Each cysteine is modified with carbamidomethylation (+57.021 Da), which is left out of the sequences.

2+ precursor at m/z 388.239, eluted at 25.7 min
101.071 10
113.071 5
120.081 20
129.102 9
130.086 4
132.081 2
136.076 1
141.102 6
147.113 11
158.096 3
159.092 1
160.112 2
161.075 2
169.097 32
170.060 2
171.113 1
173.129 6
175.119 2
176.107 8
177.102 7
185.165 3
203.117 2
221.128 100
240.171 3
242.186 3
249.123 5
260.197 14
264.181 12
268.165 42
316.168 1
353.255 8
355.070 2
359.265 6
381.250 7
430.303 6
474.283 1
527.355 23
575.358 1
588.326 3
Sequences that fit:
  TFPAVIK - 0.99
Modified residues: none
Theoretical neutral mass: 774.4640 Da
Share of listed intensity explained: 80%
Bonds covered: 5 of 6
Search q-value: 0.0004
Observed mass: 774.463 Da
Order not shown by the fragments: T1-F2
Matched peaks:
120.081  Imm-F
129.102  y1-H2O
130.086  y1-NH3
141.102  internal-PA-CO
147.113  y1
169.097  internal-PA
171.113  internal-AV
221.128  a2
242.186  y2-H2O
249.123  b2
260.197  y2
264.181  y5++
268.165  internal-PAV
359.265  y3
381.250  internal-PAVI
430.303  y4
527.355  y5

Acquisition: The sample material stems from Salmo salar. Recorded for this sample: material: blood serum. Protease: trypsin. Spectra were acquired by HCD fragmentation; the instrument was Q Exactive.